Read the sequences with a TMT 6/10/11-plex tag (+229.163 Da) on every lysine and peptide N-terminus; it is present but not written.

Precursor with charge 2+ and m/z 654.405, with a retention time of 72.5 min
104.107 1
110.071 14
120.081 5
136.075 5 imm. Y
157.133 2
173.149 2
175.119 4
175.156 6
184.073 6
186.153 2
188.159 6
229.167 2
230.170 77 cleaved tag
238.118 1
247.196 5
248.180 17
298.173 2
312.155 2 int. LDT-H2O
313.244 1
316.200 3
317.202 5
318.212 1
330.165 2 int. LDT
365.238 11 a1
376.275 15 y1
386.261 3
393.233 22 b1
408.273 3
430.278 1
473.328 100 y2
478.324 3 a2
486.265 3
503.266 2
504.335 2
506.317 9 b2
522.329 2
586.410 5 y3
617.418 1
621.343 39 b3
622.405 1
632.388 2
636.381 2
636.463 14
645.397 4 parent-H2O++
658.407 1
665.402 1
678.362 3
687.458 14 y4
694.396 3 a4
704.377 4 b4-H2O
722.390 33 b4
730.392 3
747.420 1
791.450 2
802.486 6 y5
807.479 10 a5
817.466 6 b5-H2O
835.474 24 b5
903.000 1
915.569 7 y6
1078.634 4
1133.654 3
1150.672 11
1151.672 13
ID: YLDTIPK [very strong]
Monoisotopic mass: 1306.7902 Da
Intensity explained: 71%
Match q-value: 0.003
Protein's organism: Plasmodium falciparum

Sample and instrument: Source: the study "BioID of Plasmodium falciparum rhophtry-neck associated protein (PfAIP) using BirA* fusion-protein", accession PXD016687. The sample derives from Plasmodium falciparum. The proteins had been digested by trypsin.